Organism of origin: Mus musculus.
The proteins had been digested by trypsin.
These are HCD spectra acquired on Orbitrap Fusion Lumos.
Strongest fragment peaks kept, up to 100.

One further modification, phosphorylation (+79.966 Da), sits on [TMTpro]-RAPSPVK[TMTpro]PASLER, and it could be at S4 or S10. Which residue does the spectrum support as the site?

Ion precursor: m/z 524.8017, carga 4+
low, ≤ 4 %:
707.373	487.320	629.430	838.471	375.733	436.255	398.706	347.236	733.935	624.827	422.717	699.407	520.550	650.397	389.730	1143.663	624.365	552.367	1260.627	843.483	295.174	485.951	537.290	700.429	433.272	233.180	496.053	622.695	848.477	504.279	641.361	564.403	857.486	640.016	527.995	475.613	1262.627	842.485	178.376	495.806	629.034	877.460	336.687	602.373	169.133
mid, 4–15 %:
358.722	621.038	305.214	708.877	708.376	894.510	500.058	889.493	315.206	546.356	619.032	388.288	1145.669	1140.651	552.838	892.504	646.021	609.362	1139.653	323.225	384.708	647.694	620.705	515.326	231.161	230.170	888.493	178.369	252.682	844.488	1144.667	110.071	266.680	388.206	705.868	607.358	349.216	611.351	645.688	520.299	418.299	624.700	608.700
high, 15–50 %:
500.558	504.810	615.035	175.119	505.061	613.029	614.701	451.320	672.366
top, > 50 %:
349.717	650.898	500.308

The modification is on S4: [TMTpro]-RAPS[Phospho]PVK[TMTpro]PASLER. Putting the modification on S4 matches y7++ at 552.838, y9++ at 650.898 and y6 at 672.366; putting it on S10 does not.

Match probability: 99%
Ion assignments: y1 at 175.119, b1++ at 231.161, b2++ at 266.680, tag ion at 305.214, b3++ at 315.206, y6++ at 336.687, b4-H3PO4++ at 349.717, b4++ at 398.706, b7+++ at 475.613, p-H3PO4++++ at 500.308, p-H3PO4++++ iso1 at 500.558, y4 at 504.279, b2-NH3 at 515.326, p-H2O++++ at 520.299, p-NH3++++ at 520.550, y7++ at 552.838, y8++ at 602.373, int(PVK[TMTpro]) at 629.430, b12+++ at 641.361, y9++ at 650.898, y6 at 672.366, y11-H3PO4++ at 733.935